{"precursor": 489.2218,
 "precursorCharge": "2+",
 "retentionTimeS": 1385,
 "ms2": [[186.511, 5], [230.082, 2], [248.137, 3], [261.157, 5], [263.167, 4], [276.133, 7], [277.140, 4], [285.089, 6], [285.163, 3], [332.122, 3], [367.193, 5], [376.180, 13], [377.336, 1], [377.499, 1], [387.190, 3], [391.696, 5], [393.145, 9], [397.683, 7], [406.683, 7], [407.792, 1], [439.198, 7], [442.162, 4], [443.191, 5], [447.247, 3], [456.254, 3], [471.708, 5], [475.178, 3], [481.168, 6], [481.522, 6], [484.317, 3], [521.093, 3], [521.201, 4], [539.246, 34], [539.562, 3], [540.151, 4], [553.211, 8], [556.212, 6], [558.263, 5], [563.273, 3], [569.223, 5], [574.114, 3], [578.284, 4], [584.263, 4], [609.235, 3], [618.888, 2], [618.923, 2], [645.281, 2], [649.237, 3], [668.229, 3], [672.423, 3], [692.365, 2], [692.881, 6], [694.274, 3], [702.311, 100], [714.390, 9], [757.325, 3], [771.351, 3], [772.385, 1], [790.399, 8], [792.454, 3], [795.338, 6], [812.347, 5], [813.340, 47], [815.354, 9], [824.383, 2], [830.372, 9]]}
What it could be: {"FQYYDGGK": "99%"}
Elemental formula: C46H60N10O14; Theoretical neutral mass: 976.4290 Da; Precursor mass error: +0.0 ppm; Backbone bonds with an ion: 5 of 7; Stretches of unproven order: G6-K8
Peak labels: {"y3": 261.157, "y4": 376.180, "y5": 539.246, "y6": 702.311, "y7": 830.372, "b2": 276.133, "b3": 439.198, "y7-18": 812.347, "y7-17": 813.340, "y7-18(2+)": 406.683, "a2": 248.137, "int. YYD": 442.162}

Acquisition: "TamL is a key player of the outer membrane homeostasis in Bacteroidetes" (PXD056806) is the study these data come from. Sample species: Flavobacterium johnsoniae. Outer membrane or OMV proteins digested by FASP with trypsin; nanoLC (C18 Aurora 25 cm, 60 min gradient) on timsTOF Pro with DDA-PASEF. Recorded for this sample: medium: CYE medium. The proteins were cleaved with trypsin. Recorded on timsTOF Pro.